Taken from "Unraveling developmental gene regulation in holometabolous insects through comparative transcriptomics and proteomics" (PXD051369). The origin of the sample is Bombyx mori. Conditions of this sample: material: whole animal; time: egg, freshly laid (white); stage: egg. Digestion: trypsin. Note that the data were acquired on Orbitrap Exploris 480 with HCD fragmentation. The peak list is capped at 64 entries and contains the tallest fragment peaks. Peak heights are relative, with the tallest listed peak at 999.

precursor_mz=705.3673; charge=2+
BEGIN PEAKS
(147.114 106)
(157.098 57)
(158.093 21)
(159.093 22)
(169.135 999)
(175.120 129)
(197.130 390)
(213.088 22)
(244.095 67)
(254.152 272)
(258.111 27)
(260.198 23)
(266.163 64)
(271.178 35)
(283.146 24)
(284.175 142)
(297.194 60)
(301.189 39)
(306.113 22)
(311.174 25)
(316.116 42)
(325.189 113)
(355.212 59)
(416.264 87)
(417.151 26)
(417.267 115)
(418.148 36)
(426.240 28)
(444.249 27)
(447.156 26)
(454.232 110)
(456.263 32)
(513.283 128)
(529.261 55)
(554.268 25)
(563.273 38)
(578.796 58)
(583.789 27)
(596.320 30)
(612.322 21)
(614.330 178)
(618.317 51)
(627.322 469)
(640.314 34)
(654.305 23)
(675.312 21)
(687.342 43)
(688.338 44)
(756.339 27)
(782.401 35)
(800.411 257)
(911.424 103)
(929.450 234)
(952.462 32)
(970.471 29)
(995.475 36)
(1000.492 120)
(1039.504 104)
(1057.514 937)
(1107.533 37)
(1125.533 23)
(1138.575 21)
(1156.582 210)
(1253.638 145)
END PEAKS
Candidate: GVPVGAEWTGTAHK (near certain)
Chemical formula: C63H96N18O19; Error: +7.2 ppm; Residues whose order the peaks leave open: G1-V2
Peak assignments: y1 (147.114); b2 (157.098); immonium W (159.093); internal VP-CO (169.135); internal VP (197.130); b3 (254.152); internal GAE (258.111); y2-H2O (266.163); y2 (284.175); internal PVGA (325.189); y3 (355.212); internal PVGAE (454.232); y4 (456.263); y5 (513.283); y10 2+ (529.261); y11 2+ (578.796); y6-H2O (596.320); y6 (614.330); y12-H2O 2+ (618.317); y12 2+ (627.322); internal PVGAEW (640.314); y7-H2O (782.401); y7 (800.411); y8 (929.450); y9 (1000.492); y10-H2O (1039.504); y10 (1057.514); y11-H2O (1138.575); y11 (1156.582); y12 (1253.638)